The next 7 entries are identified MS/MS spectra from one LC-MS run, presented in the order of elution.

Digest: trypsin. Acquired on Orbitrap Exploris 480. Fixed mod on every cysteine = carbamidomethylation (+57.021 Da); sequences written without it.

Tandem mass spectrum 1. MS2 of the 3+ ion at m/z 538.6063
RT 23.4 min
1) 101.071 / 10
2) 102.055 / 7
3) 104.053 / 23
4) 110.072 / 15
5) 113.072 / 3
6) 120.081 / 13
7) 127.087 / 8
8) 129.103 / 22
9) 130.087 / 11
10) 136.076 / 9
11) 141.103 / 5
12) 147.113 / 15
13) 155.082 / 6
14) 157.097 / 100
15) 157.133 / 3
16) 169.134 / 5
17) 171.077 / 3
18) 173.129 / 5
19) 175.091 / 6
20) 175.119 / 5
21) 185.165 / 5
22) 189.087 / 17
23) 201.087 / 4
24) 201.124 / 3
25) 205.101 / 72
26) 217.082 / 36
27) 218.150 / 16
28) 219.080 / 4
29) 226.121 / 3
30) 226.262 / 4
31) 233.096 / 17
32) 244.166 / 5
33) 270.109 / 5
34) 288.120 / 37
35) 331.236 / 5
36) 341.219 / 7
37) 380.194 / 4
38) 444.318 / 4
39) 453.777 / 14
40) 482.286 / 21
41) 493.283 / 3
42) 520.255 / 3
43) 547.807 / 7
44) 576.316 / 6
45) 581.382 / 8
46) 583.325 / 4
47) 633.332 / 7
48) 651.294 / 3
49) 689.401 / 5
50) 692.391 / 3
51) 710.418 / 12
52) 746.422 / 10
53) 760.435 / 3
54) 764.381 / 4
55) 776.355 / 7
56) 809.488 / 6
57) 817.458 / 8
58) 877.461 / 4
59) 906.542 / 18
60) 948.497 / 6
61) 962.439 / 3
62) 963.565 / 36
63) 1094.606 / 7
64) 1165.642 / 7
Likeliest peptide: TMSEAMGPVEHLIAK, near certain, 99%
Molecular formula: C69H116N18O22S2 | Theoretical neutral mass: 1612.7953 Da | Bond coverage: 12 of 14 | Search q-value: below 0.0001
Assigned peaks:
1) 101.071 / 10 <?>
2) 102.055 / 7 <E immonium>
3) 104.053 / 23 <M immonium>
4) 110.072 / 15 <H immonium>
5) 113.072 / 3 <?>
6) 120.081 / 13 <?>
7) 127.087 / 8 <int GP-CO>
8) 129.103 / 22 <y1-H2O>
9) 130.087 / 11 <y1-NH3>
10) 136.076 / 9 <?>
11) 141.103 / 5 <?>
12) 147.113 / 15 <y1>
13) 155.082 / 6 <int GP>
14) 157.097 / 100 <?>
15) 157.133 / 3 <?>
16) 169.134 / 5 <?>
17) 171.077 / 3 <?>
18) 173.129 / 5 <?>
19) 175.091 / 6 <?>
20) 175.119 / 5 <?>
21) 185.165 / 5 <?>
22) 189.087 / 17 <int SE-CO>
23) 201.087 / 4 <int EA>
24) 201.124 / 3 <y2-NH3>
25) 205.101 / 72 <a2>
26) 217.082 / 36 <int SE>
27) 218.150 / 16 <y2>
28) 219.080 / 4 <int MS>
29) 226.121 / 3 <?>
30) 226.262 / 4 <?>
31) 233.096 / 17 <b2>
32) 244.166 / 5 <?>
33) 270.109 / 5 <int SEA-H2O>
34) 288.120 / 37 <int SEA>
35) 331.236 / 5 <y3>
36) 341.219 / 7 <?>
37) 380.194 / 4 <int EHL>
38) 444.318 / 4 <y4>
39) 453.777 / 14 <y8++>
40) 482.286 / 21 <y9++>
41) 493.283 / 3 <?>
42) 520.255 / 3 <?>
43) 547.807 / 7 <y10++>
44) 576.316 / 6 <int PVEHL>
45) 581.382 / 8 <y5>
46) 583.325 / 4 <y11++>
47) 633.332 / 7 <?>
48) 651.294 / 3 <?>
49) 689.401 / 5 <int PVEHLI>
50) 692.391 / 3 <?>
51) 710.418 / 12 <y6>
52) 746.422 / 10 <?>
53) 760.435 / 3 <?>
54) 764.381 / 4 <?>
55) 776.355 / 7 <?>
56) 809.488 / 6 <y7>
57) 817.458 / 8 <?>
58) 877.461 / 4 <?>
59) 906.542 / 18 <y8>
60) 948.497 / 6 <?>
61) 962.439 / 3 <?>
62) 963.565 / 36 <y9>
63) 1094.606 / 7 <y10>
64) 1165.642 / 7 <y11>

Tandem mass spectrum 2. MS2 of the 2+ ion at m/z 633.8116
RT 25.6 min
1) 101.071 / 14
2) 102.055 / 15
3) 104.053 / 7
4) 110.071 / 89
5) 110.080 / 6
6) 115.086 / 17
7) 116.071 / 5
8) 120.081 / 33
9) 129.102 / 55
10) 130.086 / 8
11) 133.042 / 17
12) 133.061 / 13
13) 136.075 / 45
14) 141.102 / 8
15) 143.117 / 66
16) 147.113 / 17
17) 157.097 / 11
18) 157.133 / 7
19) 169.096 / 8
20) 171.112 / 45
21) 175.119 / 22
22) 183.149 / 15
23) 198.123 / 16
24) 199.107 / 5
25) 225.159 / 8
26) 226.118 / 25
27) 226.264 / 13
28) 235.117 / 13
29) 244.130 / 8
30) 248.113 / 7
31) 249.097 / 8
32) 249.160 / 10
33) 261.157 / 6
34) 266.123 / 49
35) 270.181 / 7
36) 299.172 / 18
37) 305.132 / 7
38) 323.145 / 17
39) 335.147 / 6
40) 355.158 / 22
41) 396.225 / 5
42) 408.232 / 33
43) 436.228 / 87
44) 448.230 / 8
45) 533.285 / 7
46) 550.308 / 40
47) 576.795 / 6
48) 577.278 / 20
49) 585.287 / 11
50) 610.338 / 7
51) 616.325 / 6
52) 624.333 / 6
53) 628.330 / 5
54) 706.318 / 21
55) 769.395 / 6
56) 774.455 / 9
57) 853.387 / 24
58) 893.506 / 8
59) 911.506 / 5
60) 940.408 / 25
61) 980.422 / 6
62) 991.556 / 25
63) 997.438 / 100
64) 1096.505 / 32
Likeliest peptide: GIVGSFEELCR, near certain, 99%
Molecular formula: C54H87N15O18S | Theoretical neutral mass: 1265.6074 Da | Bond coverage: 9 of 10 | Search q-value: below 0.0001
Assigned peaks:
1) 101.071 / 14 <?>
2) 102.055 / 15 <E immonium>
3) 104.053 / 7 <?>
4) 110.071 / 89 <?>
5) 110.080 / 6 <?>
6) 115.086 / 17 <?>
7) 116.071 / 5 <?>
8) 120.081 / 33 <F immonium>
9) 129.102 / 55 <?>
10) 130.086 / 8 <?>
11) 133.042 / 17 <C(cam) immonium>
12) 133.061 / 13 <?>
13) 136.075 / 45 <?>
14) 141.102 / 8 <?>
15) 143.117 / 66 <a2>
16) 147.113 / 17 <?>
17) 157.097 / 11 <?>
18) 157.133 / 7 <?>
19) 169.096 / 8 <?>
20) 171.112 / 45 <b2>
21) 175.119 / 22 <y1>
22) 183.149 / 15 <?>
23) 198.123 / 16 <?>
24) 199.107 / 5 <?>
25) 225.159 / 8 <?>
26) 226.118 / 25 <int VGS-H2O>
27) 226.264 / 13 <?>
28) 235.117 / 13 <?>
29) 244.130 / 8 <int VGS>
30) 248.113 / 7 <?>
31) 249.097 / 8 <?>
32) 249.160 / 10 <?>
33) 261.157 / 6 <?>
34) 266.123 / 49 <?>
35) 270.181 / 7 <b3>
36) 299.172 / 18 <?>
37) 305.132 / 7 <?>
38) 323.145 / 17 <?>
39) 335.147 / 6 <y2>
40) 355.158 / 22 <?>
41) 396.225 / 5 <b5-H2O>
42) 408.232 / 33 <?>
43) 436.228 / 87 <?>
44) 448.230 / 8 <y3>
45) 533.285 / 7 <?>
46) 550.308 / 40 <?>
47) 576.795 / 6 <?>
48) 577.278 / 20 <y4>
49) 585.287 / 11 <?>
50) 610.338 / 7 <?>
51) 616.325 / 6 <?>
52) 624.333 / 6 <?>
53) 628.330 / 5 <?>
54) 706.318 / 21 <y5>
55) 769.395 / 6 <?>
56) 774.455 / 9 <?>
57) 853.387 / 24 <y6>
58) 893.506 / 8 <?>
59) 911.506 / 5 <?>
60) 940.408 / 25 <y7>
61) 980.422 / 6 <y8-NH3>
62) 991.556 / 25 <?>
63) 997.438 / 100 <y8>
64) 1096.505 / 32 <y9>

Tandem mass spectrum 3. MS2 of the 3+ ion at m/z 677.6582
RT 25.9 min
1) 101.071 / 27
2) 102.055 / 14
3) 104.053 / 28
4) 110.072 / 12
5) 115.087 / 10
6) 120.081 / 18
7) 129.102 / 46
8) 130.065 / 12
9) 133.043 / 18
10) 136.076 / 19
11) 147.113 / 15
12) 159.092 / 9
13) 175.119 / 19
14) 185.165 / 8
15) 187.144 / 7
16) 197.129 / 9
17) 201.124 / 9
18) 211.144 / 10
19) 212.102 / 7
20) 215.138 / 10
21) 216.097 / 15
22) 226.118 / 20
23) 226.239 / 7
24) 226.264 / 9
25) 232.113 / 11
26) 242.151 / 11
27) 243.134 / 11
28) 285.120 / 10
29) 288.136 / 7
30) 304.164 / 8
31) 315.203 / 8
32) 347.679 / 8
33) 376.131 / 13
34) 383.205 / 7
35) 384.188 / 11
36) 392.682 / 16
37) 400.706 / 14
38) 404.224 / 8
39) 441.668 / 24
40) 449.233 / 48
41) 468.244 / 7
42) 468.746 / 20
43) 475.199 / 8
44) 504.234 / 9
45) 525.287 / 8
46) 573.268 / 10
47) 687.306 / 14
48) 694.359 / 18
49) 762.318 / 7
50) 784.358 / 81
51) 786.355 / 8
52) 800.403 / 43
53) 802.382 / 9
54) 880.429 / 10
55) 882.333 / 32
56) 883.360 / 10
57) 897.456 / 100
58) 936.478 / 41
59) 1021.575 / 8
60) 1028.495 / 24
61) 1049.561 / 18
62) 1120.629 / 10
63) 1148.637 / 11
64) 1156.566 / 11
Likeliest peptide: TNCVWTIQMPPEYHVR, near certain, 99%
Molecular formula: C90H135N25O25S2 | Theoretical neutral mass: 2029.9502 Da | Bond coverage: 9 of 15 | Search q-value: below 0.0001
Assigned peaks:
1) 101.071 / 27 <Q immonium>
2) 102.055 / 14 <E immonium>
3) 104.053 / 28 <M immonium>
4) 110.072 / 12 <H immonium>
5) 115.087 / 10 <?>
6) 120.081 / 18 <?>
7) 129.102 / 46 <?>
8) 130.065 / 12 <?>
9) 133.043 / 18 <C(cam) immonium>
10) 136.076 / 19 <Y immonium>
11) 147.113 / 15 <?>
12) 159.092 / 9 <W immonium>
13) 175.119 / 19 <y1>
14) 185.165 / 8 <?>
15) 187.144 / 7 <?>
16) 197.129 / 9 <?>
17) 201.124 / 9 <?>
18) 211.144 / 10 <?>
19) 212.102 / 7 <?>
20) 215.138 / 10 <?>
21) 216.097 / 15 <b2>
22) 226.118 / 20 <?>
23) 226.239 / 7 <?>
24) 226.264 / 9 <?>
25) 232.113 / 11 <?>
26) 242.151 / 11 <?>
27) 243.134 / 11 <?>
28) 285.120 / 10 <?>
29) 288.136 / 7 <?>
30) 304.164 / 8 <?>
31) 315.203 / 8 <?>
32) 347.679 / 8 <?>
33) 376.131 / 13 <b3>
34) 383.205 / 7 <?>
35) 384.188 / 11 <?>
36) 392.682 / 16 <?>
37) 400.706 / 14 <y6++>
38) 404.224 / 8 <?>
39) 441.668 / 24 <?>
40) 449.233 / 48 <y7++>
41) 468.244 / 7 <?>
42) 468.746 / 20 <?>
43) 475.199 / 8 <b4>
44) 504.234 / 9 <?>
45) 525.287 / 8 <?>
46) 573.268 / 10 <?>
47) 687.306 / 14 <?>
48) 694.359 / 18 <?>
49) 762.318 / 7 <b6>
50) 784.358 / 81 <?>
51) 786.355 / 8 <?>
52) 800.403 / 43 <y6>
53) 802.382 / 9 <?>
54) 880.429 / 10 <y7-NH3>
55) 882.333 / 32 <?>
56) 883.360 / 10 <?>
57) 897.456 / 100 <y7>
58) 936.478 / 41 <?>
59) 1021.575 / 8 <?>
60) 1028.495 / 24 <y8>
61) 1049.561 / 18 <?>
62) 1120.629 / 10 <?>
63) 1148.637 / 11 <?>
64) 1156.566 / 11 <y9>

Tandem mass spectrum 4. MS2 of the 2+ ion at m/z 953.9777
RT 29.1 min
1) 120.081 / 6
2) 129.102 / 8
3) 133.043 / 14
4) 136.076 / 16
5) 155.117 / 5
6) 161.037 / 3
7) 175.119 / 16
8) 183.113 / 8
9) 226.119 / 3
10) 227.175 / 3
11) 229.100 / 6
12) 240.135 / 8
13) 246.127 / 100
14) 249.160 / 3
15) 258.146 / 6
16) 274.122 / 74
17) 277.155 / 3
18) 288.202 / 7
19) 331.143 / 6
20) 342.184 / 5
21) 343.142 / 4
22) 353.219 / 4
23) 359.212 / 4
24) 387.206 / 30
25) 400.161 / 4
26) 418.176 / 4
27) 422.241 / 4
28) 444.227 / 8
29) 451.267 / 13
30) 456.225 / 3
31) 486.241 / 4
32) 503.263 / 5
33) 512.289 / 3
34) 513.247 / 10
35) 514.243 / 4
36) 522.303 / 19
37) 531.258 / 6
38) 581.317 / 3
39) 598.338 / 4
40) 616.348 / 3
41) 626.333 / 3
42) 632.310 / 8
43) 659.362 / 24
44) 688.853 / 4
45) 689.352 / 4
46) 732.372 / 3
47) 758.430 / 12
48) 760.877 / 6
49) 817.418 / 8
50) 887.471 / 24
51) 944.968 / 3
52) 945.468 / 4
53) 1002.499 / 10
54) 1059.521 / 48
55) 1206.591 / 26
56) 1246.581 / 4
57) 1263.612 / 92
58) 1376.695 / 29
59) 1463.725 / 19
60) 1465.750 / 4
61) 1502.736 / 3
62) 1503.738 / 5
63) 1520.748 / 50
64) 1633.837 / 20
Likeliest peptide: CLLGSLGFGDEVHAYLR, near certain, 99%
Molecular formula: C85H131N23O25S | Theoretical neutral mass: 1905.9407 Da | Bond coverage: 15 of 16 | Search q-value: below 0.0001
Assigned peaks:
1) 120.081 / 6 <F immonium>
2) 129.102 / 8 <?>
3) 133.043 / 14 <a1>
4) 136.076 / 16 <Y immonium>
5) 155.117 / 5 <?>
6) 161.037 / 3 <?>
7) 175.119 / 16 <y1>
8) 183.113 / 8 <?>
9) 226.119 / 3 <?>
10) 227.175 / 3 <int LL>
11) 229.100 / 6 <?>
12) 240.135 / 8 <int LGS-H2O>
13) 246.127 / 100 <a2>
14) 249.160 / 3 <int YL-CO>
15) 258.146 / 6 <int LGS>
16) 274.122 / 74 <b2>
17) 277.155 / 3 <int YL>
18) 288.202 / 7 <y2>
19) 331.143 / 6 <?>
20) 342.184 / 5 <?>
21) 343.142 / 4 <?>
22) 353.219 / 4 <?>
23) 359.212 / 4 <a3>
24) 387.206 / 30 <b3>
25) 400.161 / 4 <?>
26) 418.176 / 4 <?>
27) 422.241 / 4 <?>
28) 444.227 / 8 <b4>
29) 451.267 / 13 <y3>
30) 456.225 / 3 <?>
31) 486.241 / 4 <?>
32) 503.263 / 5 <a5>
33) 512.289 / 3 <?>
34) 513.247 / 10 <b5-H2O>
35) 514.243 / 4 <?>
36) 522.303 / 19 <y4>
37) 531.258 / 6 <b5>
38) 581.317 / 3 <?>
39) 598.338 / 4 <?>
40) 616.348 / 3 <?>
41) 626.333 / 3 <b6-H2O>
42) 632.310 / 8 <y11++>
43) 659.362 / 24 <y5>
44) 688.853 / 4 <y12++>
45) 689.352 / 4 <y12++ isotope>
46) 732.372 / 3 <y13++>
47) 758.430 / 12 <y6>
48) 760.877 / 6 <y14++>
49) 817.418 / 8 <y15++>
50) 887.471 / 24 <y7>
51) 944.968 / 3 <precursor-H2O++>
52) 945.468 / 4 <precursor-NH3++>
53) 1002.499 / 10 <y8>
54) 1059.521 / 48 <y9>
55) 1206.591 / 26 <y10>
56) 1246.581 / 4 <y11-NH3>
57) 1263.612 / 92 <y11>
58) 1376.695 / 29 <y12>
59) 1463.725 / 19 <y13>
60) 1465.750 / 4 <?>
61) 1502.736 / 3 <y14-H2O>
62) 1503.738 / 5 <y14-H2O isotope>
63) 1520.748 / 50 <y14>
64) 1633.837 / 20 <y15>

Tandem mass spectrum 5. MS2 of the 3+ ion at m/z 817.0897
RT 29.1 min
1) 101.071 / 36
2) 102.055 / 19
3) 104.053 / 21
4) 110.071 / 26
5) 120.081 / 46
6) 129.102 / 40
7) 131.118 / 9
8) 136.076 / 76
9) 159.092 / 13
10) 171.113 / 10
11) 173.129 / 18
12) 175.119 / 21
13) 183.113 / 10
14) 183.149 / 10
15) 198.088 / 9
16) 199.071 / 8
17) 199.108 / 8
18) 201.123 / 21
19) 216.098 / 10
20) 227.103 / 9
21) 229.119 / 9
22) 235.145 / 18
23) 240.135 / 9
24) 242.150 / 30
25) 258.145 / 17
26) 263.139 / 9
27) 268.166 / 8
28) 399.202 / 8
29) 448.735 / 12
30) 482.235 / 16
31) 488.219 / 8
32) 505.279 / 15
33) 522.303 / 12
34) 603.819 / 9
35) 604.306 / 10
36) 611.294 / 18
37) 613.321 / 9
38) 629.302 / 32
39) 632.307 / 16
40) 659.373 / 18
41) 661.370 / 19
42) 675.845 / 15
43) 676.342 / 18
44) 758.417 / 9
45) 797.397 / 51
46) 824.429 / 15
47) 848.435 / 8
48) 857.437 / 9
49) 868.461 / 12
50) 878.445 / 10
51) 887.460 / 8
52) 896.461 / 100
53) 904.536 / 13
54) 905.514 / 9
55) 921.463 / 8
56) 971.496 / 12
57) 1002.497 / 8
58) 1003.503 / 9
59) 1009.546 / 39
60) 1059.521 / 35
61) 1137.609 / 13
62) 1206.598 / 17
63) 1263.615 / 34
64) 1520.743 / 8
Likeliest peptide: VSLDKCLLGSLGFGDEVHAYLR, very likely, 90%
Molecular formula: C109H173N29O33S | Theoretical neutral mass: 2448.2471 Da | Bond coverage: 10 of 21 | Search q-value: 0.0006
Assigned peaks:
1) 101.071 / 36 <?>
2) 102.055 / 19 <E immonium>
3) 104.053 / 21 <?>
4) 110.071 / 26 <H immonium>
5) 120.081 / 46 <F immonium>
6) 129.102 / 40 <?>
7) 131.118 / 9 <?>
8) 136.076 / 76 <Y immonium>
9) 159.092 / 13 <?>
10) 171.113 / 10 <?>
11) 173.129 / 18 <?>
12) 175.119 / 21 <y1>
13) 183.113 / 10 <?>
14) 183.149 / 10 <?>
15) 198.088 / 9 <?>
16) 199.071 / 8 <?>
17) 199.108 / 8 <?>
18) 201.123 / 21 <?>
19) 216.098 / 10 <?>
20) 227.103 / 9 <?>
21) 229.119 / 9 <?>
22) 235.145 / 18 <?>
23) 240.135 / 9 <int LGS-H2O>
24) 242.150 / 30 <?>
25) 258.145 / 17 <int LGS>
26) 263.139 / 9 <?>
27) 268.166 / 8 <?>
28) 399.202 / 8 <?>
29) 448.735 / 12 <?>
30) 482.235 / 16 <?>
31) 488.219 / 8 <?>
32) 505.279 / 15 <y4-NH3>
33) 522.303 / 12 <y4>
34) 603.819 / 9 <?>
35) 604.306 / 10 <?>
36) 611.294 / 18 <?>
37) 613.321 / 9 <?>
38) 629.302 / 32 <?>
39) 632.307 / 16 <y11++>
40) 659.373 / 18 <y5>
41) 661.370 / 19 <?>
42) 675.845 / 15 <?>
43) 676.342 / 18 <?>
44) 758.417 / 9 <y6>
45) 797.397 / 51 <?>
46) 824.429 / 15 <?>
47) 848.435 / 8 <?>
48) 857.437 / 9 <?>
49) 868.461 / 12 <?>
50) 878.445 / 10 <?>
51) 887.460 / 8 <y7>
52) 896.461 / 100 <?>
53) 904.536 / 13 <?>
54) 905.514 / 9 <?>
55) 921.463 / 8 <?>
56) 971.496 / 12 <?>
57) 1002.497 / 8 <y8>
58) 1003.503 / 9 <y8 isotope>
59) 1009.546 / 39 <?>
60) 1059.521 / 35 <y9>
61) 1137.609 / 13 <?>
62) 1206.598 / 17 <y10>
63) 1263.615 / 34 <y11>
64) 1520.743 / 8 <y14>

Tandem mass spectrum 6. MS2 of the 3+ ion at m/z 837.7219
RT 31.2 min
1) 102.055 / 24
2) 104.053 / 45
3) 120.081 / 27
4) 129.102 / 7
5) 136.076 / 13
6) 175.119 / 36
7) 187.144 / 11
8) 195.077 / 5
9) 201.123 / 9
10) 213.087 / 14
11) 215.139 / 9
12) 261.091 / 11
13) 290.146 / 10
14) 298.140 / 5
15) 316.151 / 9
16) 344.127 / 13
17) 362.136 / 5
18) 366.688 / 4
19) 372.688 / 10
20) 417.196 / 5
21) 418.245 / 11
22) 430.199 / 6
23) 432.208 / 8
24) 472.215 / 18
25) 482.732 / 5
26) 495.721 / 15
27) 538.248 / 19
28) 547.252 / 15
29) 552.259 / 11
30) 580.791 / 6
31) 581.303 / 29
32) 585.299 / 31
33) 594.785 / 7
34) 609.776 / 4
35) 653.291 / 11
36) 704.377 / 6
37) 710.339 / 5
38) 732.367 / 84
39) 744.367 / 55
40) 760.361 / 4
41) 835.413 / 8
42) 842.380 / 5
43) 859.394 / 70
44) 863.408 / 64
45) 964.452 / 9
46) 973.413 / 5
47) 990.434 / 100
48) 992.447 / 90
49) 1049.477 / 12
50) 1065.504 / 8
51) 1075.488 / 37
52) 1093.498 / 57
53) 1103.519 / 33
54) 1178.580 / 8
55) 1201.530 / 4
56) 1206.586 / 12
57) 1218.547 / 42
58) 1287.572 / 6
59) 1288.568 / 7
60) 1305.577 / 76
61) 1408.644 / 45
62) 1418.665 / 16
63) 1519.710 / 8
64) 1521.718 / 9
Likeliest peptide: AREDIFMETLSDIMDYYKDR, near certain, 99%
Molecular formula: C109H167N27O37S2 | Theoretical neutral mass: 2510.1458 Da | Bond coverage: 16 of 19 | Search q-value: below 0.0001
Assigned peaks:
1) 102.055 / 24 <E immonium>
2) 104.053 / 45 <M immonium>
3) 120.081 / 27 <F immonium>
4) 129.102 / 7 <?>
5) 136.076 / 13 <Y immonium>
6) 175.119 / 36 <y1>
7) 187.144 / 11 <int TL-CO>
8) 195.077 / 5 <?>
9) 201.123 / 9 <int LS>
10) 213.087 / 14 <?>
11) 215.139 / 9 <int TL>
12) 261.091 / 11 <int ME>
13) 290.146 / 10 <y2>
14) 298.140 / 5 <int LSD-H2O>
15) 316.151 / 9 <int LSD>
16) 344.127 / 13 <int MET-H2O>
17) 362.136 / 5 <int MET>
18) 366.688 / 4 <b6++>
19) 372.688 / 10 <y5++>
20) 417.196 / 5 <int TLSD>
21) 418.245 / 11 <y3>
22) 430.199 / 6 <y6++>
23) 432.208 / 8 <b7++>
24) 472.215 / 18 <b4>
25) 482.732 / 5 <?>
26) 495.721 / 15 <y7++>
27) 538.248 / 19 <b9-H2O++>
28) 547.252 / 15 <b9++>
29) 552.259 / 11 <y8++>
30) 580.791 / 6 <?>
31) 581.303 / 29 <y4>
32) 585.299 / 31 <b5>
33) 594.785 / 7 <b10-H2O++>
34) 609.776 / 4 <y9++>
35) 653.291 / 11 <y10++>
36) 704.377 / 6 <a6>
37) 710.339 / 5 <?>
38) 732.367 / 84 <b6>
39) 744.367 / 55 <y5>
40) 760.361 / 4 <y12++>
41) 835.413 / 8 <a7>
42) 842.380 / 5 <?>
43) 859.394 / 70 <y6>
44) 863.408 / 64 <b7>
45) 964.452 / 9 <a8>
46) 973.413 / 5 <y7-NH3>
47) 990.434 / 100 <y7>
48) 992.447 / 90 <b8>
49) 1049.477 / 12 <?>
50) 1065.504 / 8 <a9>
51) 1075.488 / 37 <b9-H2O>
52) 1093.498 / 57 <b9>
53) 1103.519 / 33 <y8>
54) 1178.580 / 8 <a10>
55) 1201.530 / 4 <y9-NH3>
56) 1206.586 / 12 <b10>
57) 1218.547 / 42 <y9>
58) 1287.572 / 6 <y10-H2O>
59) 1288.568 / 7 <y10-H2O isotope>
60) 1305.577 / 76 <y10>
61) 1408.644 / 45 <b12>
62) 1418.665 / 16 <y11>
63) 1519.710 / 8 <y12>
64) 1521.718 / 9 <b13>

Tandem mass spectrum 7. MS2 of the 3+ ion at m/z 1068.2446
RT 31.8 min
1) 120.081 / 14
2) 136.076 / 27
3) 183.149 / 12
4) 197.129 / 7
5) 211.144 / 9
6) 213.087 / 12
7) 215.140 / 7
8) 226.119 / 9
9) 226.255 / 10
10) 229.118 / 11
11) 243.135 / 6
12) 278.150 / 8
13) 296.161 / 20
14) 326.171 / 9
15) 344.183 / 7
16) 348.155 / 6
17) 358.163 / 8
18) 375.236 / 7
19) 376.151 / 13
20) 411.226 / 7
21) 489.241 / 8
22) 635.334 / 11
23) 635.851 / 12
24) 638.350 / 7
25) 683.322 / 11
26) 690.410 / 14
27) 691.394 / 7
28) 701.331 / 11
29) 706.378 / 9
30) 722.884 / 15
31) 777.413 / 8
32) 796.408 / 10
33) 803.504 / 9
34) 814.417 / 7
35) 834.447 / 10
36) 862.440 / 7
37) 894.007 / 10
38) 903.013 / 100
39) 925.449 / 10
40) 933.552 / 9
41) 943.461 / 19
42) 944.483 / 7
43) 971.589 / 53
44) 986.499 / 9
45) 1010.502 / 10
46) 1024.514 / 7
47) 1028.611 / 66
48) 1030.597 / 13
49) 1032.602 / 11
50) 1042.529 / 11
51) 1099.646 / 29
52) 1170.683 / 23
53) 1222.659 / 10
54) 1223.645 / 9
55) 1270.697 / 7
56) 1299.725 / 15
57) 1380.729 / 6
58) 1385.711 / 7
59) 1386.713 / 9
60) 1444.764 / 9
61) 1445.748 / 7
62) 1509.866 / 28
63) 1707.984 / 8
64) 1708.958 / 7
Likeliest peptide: ELTLEDLEVTGPTPPTPLEAAGPALTTLSLR, near certain, 99%
Molecular formula: C142H236N34O49 | Theoretical neutral mass: 3201.7020 Da | Bond coverage: 17 of 30 | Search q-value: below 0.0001
Assigned peaks:
1) 120.081 / 14 <?>
2) 136.076 / 27 <?>
3) 183.149 / 12 <int PL-CO>
4) 197.129 / 7 <?>
5) 211.144 / 9 <int PL>
6) 213.087 / 12 <?>
7) 215.140 / 7 <a2>
8) 226.119 / 9 <int AGP>
9) 226.255 / 10 <?>
10) 229.118 / 11 <int DL>
11) 243.135 / 6 <b2>
12) 278.150 / 8 <int PTP-H2O>
13) 296.161 / 20 <int PTP>
14) 326.171 / 9 <b3-H2O>
15) 344.183 / 7 <b3>
16) 348.155 / 6 <?>
17) 358.163 / 8 <int LED>
18) 375.236 / 7 <y3>
19) 376.151 / 13 <?>
20) 411.226 / 7 <int PLEA>
21) 489.241 / 8 <?>
22) 635.334 / 11 <?>
23) 635.851 / 12 <?>
24) 638.350 / 7 <?>
25) 683.322 / 11 <b6-H2O>
26) 690.410 / 14 <y6>
27) 691.394 / 7 <?>
28) 701.331 / 11 <b6>
29) 706.378 / 9 <?>
30) 722.884 / 15 <?>
31) 777.413 / 8 <?>
32) 796.408 / 10 <b7-H2O>
33) 803.504 / 9 <y7>
34) 814.417 / 7 <b7>
35) 834.447 / 10 <?>
36) 862.440 / 7 <?>
37) 894.007 / 10 <y18-H2O++>
38) 903.013 / 100 <y18++>
39) 925.449 / 10 <b8-H2O>
40) 933.552 / 9 <?>
41) 943.461 / 19 <b8>
42) 944.483 / 7 <?>
43) 971.589 / 53 <y9>
44) 986.499 / 9 <?>
45) 1010.502 / 10 <?>
46) 1024.514 / 7 <b9-H2O>
47) 1028.611 / 66 <y10>
48) 1030.597 / 13 <?>
49) 1032.602 / 11 <?>
50) 1042.529 / 11 <b9>
51) 1099.646 / 29 <y11>
52) 1170.683 / 23 <y12>
53) 1222.659 / 10 <?>
54) 1223.645 / 9 <?>
55) 1270.697 / 7 <?>
56) 1299.725 / 15 <y13>
57) 1380.729 / 6 <?>
58) 1385.711 / 7 <?>
59) 1386.713 / 9 <?>
60) 1444.764 / 9 <?>
61) 1445.748 / 7 <?>
62) 1509.866 / 28 <y15>
63) 1707.984 / 8 <y17>
64) 1708.958 / 7 <?>